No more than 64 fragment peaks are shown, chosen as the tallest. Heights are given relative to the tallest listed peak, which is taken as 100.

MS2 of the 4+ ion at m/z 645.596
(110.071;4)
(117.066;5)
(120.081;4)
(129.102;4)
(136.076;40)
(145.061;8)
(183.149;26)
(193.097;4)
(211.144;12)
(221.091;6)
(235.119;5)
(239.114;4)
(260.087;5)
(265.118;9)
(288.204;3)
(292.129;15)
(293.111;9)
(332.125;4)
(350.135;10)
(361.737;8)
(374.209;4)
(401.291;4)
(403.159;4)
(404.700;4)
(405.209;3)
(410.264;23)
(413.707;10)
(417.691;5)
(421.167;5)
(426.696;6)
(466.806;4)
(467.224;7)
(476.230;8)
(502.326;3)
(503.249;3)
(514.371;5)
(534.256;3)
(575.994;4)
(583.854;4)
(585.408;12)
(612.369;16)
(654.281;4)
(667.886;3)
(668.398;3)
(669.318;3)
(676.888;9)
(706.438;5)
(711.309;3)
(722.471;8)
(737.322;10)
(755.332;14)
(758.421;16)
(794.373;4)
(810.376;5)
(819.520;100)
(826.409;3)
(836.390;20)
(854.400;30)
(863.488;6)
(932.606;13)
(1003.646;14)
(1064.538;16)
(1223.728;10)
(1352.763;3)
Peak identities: 288.204 -> y2 +RL, 401.291 -> y3 +L, 514.371 -> y4 +I, 585.408 -> y5 +A, 722.471 -> y6 +H, 361.737 -> y6++, 819.520 -> y7 +P, 410.264 -> y7++, 932.606 -> y8 +L, 466.806 -> y8++, 1003.646 -> y9 +A, 502.326 -> y9++, 583.854 -> y10++ +Y, 1223.728 -> y11 +G, 612.369 -> y11++, 1352.763 -> y12 +E, 676.888 -> y12++, 758.421 -> y13++ +Y, 863.488 -> y15++ +PI, 575.994 -> y15+++, 145.061 -> b2 +SG, 260.087 -> b3 +D, 654.281 -> b7, 755.332 -> b8 +T, 854.400 -> b9 +V, 476.230 -> b10++ +P, 1064.538 -> b11 +I, 667.886 -> y12-H2O++, 737.322 -> b8-H2O, 836.390 -> b9-H2O, 467.224 -> b10-H2O++, 117.066 -> a2, 826.409 -> a9, 183.149 -> internal-PI-CO, 193.097 -> internal-GY-CO, 211.144 -> internal-PI, 221.091 -> internal-GY, 235.119 -> internal-PH, 239.114 -> internal-TH, 265.118 -> internal-YE-CO, 292.129 -> internal-GYA, 293.111 -> internal-YE, 332.125 -> internal-YEG-H2O, 350.135 -> internal-YEG, 374.209 -> internal-PIY, 503.249 -> internal-PIYE, 110.071 -> immonium H, 136.076 -> immonium Y
Proposed peptides: {"SGDGVTHTVPIYEGYALPHAILRL": 0.99}
Modifications: none; Chemical formula: C118H183N31O34; Calculated mass: 2578.3544 Da; Share of listed intensity explained: 89%; Bonds covered: 18 of 23; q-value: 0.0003; Observed mass: 2578.355 Da; Order not shown by the fragments: S1-G2, G4-H7, R23-L24

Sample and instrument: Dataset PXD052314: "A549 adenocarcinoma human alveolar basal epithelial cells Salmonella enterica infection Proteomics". The study covers Escherichia coli and Homo sapiens. Recorded for this sample: strain: A549; material: cells. Proteolytic digestion was not part of the sample preparation. How were the spectra acquired? On Orbitrap Exploris 480, using HCD.